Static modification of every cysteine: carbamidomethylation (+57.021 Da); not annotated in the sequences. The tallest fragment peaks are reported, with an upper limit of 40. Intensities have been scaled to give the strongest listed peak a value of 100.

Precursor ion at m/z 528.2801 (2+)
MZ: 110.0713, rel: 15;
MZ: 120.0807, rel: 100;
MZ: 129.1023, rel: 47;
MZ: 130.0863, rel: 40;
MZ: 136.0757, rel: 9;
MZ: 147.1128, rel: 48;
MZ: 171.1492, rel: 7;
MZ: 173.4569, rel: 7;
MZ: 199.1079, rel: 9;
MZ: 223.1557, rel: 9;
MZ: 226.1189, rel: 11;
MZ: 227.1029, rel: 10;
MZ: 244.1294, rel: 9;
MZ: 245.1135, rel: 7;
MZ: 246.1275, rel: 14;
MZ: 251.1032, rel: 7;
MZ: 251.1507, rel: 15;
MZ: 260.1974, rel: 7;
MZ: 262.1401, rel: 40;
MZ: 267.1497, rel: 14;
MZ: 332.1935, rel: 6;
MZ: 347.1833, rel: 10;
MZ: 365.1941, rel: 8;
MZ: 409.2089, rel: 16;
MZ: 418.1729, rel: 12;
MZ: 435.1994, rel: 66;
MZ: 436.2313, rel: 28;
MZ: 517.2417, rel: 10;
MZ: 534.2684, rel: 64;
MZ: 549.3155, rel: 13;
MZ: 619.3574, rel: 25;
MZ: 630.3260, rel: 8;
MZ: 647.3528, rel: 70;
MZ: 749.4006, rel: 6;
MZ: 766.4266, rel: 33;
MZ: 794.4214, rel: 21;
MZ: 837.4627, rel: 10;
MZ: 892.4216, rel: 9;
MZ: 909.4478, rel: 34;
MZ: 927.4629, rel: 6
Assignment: RYDVLFDK
Estimated confidence: confident, 99%
Could also be: none
PTMs: none
Calculated mass: 1054.5447 Da
Precursor error: +0.9 ppm
Intensity explained: 76%
Backbone bonds with an ion: 5 of 7
Source protein: UDP-N-acetylmuramate--L-alanine ligase (murC, Q8RDQ2)
Position in protein: 315-322
Measured neutral mass: 1054.546 Da
Stretches of unproven order: R1-D3
Fragment matches: Imm-F at 120.0807 | b5 at 647.3528 | b3 at 435.1994 | b4 at 534.2684 | y1 at 147.1128 | y1-H2O at 129.1023 | y1-NH3 at 130.0863 | y2 at 262.1401 | b7 at 909.4478 | a6 at 766.4266 | a5 at 619.3574 | b6 at 794.4214 | y3 at 409.2089 | b3-NH3 at 418.1729 | b4-NH3 at 517.2417 | y2-H2O at 244.1294 | Imm-Y at 136.0757 | b7-NH3 at 892.4216 | b5-NH3 at 630.3260 | y2-NH3 at 245.1135

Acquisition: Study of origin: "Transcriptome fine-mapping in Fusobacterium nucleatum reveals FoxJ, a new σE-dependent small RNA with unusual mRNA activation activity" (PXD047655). Sample species: Fusobacterium nucleatum subsp. nucleatum ATCC 23726. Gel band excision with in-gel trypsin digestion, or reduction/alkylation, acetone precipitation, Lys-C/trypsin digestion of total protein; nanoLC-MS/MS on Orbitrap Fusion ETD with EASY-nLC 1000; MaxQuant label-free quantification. Recorded for this sample: strain: ATCC 23726; material: cells; genome: NZ_CP028109.1. The protein sample was treated with trypsin for digestion. Instrument: Orbitrap Fusion (fragmentation by HCD).